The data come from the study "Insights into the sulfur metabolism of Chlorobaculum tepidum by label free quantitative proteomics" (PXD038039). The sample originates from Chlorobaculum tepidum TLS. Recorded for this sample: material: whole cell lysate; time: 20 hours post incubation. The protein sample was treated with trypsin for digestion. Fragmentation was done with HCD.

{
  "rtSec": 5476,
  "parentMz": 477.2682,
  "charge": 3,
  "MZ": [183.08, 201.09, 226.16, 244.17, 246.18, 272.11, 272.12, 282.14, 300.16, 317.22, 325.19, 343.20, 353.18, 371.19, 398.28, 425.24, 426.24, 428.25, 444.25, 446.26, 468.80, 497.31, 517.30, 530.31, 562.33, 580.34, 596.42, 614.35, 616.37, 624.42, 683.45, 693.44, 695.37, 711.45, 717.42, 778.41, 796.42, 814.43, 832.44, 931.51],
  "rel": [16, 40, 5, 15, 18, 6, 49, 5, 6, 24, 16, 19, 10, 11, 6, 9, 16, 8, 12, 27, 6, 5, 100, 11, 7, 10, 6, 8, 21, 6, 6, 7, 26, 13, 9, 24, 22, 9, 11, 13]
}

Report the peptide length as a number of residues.
The peptide is 14 residues long.

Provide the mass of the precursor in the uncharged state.
Neutral mass = 3 × (m/z − 1.00728) = 1428.783 Da.

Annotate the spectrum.
246.18 y2 +VK | 317.22 y3 +A | 446.26 y4 +E | 517.30 y5 +A | 616.37 y6 +V | 717.42 y7 +T | 832.44 y8 +D | 931.51 y9 +V | 530.31 y10^2+ +K | 201.09 b2 +EA | 371.19 b4 +GL | 814.43 b8 | 428.25 y4-H2O | 183.08 b2-H2O | 353.18 b4-H2O | 580.34 b6-H2O | 695.37 b7-H2O | 796.42 b8-H2O | 343.20 a4 | 272.12 internal AEA | 282.14 internal VAE-H2O | 300.16 internal VAE | 398.28 internal GLKV | 444.25 internal KVDT

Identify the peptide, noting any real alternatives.
EAGLKVDTVAEAVK
How sure: very strong